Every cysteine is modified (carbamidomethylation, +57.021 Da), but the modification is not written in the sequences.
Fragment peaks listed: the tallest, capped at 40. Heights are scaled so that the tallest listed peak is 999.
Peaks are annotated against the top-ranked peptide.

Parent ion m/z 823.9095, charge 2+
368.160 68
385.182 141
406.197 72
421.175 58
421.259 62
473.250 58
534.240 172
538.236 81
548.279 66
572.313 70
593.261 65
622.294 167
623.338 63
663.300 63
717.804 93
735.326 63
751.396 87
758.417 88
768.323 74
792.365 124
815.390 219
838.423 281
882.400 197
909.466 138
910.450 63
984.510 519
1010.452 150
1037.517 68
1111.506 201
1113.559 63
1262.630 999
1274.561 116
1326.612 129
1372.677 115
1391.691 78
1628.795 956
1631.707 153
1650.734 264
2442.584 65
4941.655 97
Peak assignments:
mz,ion
368.16,b3-NH3
385.18,b3
421.26,y3
593.26,b5-NH3
623.34,y5
751.40,y6
792.37,b7-NH3
815.39,prec-NH3++
838.42,y7
909.47,y8
1037.52,y9
1262.63,y11
1372.68,y12-H2O
Best match: QQQPQQASQMAFVR
Assignment confidence: medium, 70%
Competing matches: QQPQQQASQMAFVR (very low, 5%)
The peaks leave doubt about the order of one residue pair.
Observed mass: 1645.804 Da

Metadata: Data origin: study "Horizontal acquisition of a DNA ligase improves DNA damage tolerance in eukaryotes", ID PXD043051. The sample material stems from Adineta vaga. Conditions of this sample: material: whole animal soluble protein extract. The digest was prepared with trypsin. MS/MS acquired on timsTOF Pro.